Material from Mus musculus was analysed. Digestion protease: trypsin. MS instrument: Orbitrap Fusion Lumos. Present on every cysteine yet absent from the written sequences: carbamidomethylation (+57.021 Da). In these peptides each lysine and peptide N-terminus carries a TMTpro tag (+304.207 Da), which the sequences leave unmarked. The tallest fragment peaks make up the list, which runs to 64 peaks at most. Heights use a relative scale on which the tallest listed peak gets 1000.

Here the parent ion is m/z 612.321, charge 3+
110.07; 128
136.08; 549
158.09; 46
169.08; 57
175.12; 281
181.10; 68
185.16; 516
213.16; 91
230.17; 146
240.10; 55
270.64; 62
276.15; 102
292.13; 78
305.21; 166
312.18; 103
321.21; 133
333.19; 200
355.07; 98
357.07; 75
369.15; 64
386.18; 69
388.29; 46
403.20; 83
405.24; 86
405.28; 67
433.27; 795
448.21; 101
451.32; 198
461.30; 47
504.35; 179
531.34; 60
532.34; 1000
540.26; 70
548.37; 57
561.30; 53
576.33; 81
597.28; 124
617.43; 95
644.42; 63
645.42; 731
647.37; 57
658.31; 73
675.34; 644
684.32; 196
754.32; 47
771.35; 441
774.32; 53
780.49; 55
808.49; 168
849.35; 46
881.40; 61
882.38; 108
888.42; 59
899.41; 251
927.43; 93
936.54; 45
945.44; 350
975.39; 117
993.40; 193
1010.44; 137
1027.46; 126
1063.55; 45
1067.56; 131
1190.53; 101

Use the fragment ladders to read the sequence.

The precursor at m/z 612.321 with charge 3+ has a neutral mass of 1833.941 Da.

y ladder as read from the C-terminus, with water plus a proton (19.018) as the base:
y1 175.12: +156.10 = R
y3 403.20: +228.08 = possibly M + P, or N + N (order not shown)
y4 540.26: +137.06 = H
y5 597.28: +57.02 = G
y6 684.32: +87.04 = S
y7 771.35: +87.03 = S
y8 899.41: +128.06 = Q
y9 1027.46: +128.05 = Q
y10 1190.53: +163.07 = Y
From the last y ion to the intact peptide (MH+): 644.42 = unidentified residues

The b series goes from the N-terminus, and its starting value is a proton (1.007):
b1 433.27: +432.26 = Q with the terminal +304.21
b2 532.34: +99.07 = V
b3 645.42: +113.08 = L/I
b4 808.49: +163.07 = Y
b5 936.54: +128.05 = Q

Together the steps give QVLYQQSSGH<228.08>R, with each open stretch written as its mass. L stands for leucine or isoleucine, which have the same mass.

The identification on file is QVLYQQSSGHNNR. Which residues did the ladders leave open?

Gap 228.08 -> NN (228.086)
The peptide's calculated mass is 1833.941 Da.

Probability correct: 99%
Peaks accounted for:
175.12,y1
403.20,y3
540.26,y4
270.64,y4^2+
597.28,y5
684.32,y6
771.35,y7
386.18,y7^2+
899.41,y8
1027.46,y9
1190.53,y10
433.27,b1
532.34,b2
645.42,b3
808.49,b4
936.54,b5
158.09,y1-NH3
754.32,y7-NH3
881.40,y8-H2O
882.38,y8-NH3
1010.44,y9-NH3
405.28,a1
504.35,a2
617.43,a3
780.49,a4
185.16,int(VL-CO)
213.16,int(VL)
292.13,int(YQ)
369.15,int(SSGH)
110.07,imm H
136.08,imm Y
305.21,cleaved tag